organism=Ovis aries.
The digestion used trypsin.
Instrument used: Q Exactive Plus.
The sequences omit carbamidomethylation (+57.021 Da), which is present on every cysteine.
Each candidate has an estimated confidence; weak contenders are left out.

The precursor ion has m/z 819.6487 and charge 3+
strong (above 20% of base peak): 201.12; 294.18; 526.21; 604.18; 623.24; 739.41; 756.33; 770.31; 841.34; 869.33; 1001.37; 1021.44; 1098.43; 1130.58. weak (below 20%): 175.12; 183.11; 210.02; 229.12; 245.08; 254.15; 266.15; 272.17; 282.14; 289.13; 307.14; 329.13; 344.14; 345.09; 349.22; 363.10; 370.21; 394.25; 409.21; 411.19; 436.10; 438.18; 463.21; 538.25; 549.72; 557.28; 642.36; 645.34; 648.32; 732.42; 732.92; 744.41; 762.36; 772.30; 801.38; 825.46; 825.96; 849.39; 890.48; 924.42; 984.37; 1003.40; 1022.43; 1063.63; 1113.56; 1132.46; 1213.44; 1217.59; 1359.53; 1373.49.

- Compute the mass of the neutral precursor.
  It comes to 2455.924 Da, via (m/z − 1.00728) × 3.

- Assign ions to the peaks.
  * 1098.43 = y8
* 841.34 = y6
* 756.33 = b7
* 770.31 = y5
* 604.18 = PACCD internal
* 1001.37 = y7
* 623.24 = y4
* 345.09 = b3-H2O
* 549.72 = y8++
* 175.12 = y1
* 329.13 = PAC internal
* 436.10 = CCD internal
* 1373.49 = y10
* 924.42 = b9
* 266.15 = PPA internal
* 463.21 = y3
* 363.10 = b3
* 394.25 = KPPA internal

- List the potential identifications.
  DSCKPPAPACCDPCAFCQCR, high

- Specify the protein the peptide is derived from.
  Agouti-signaling protein (JEQ12_004572, A0A6P3CX05), residues 99 to 118; the same sequence is also encoded elsewhere (other genes: 1).

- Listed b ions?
  b3, b7 and b9.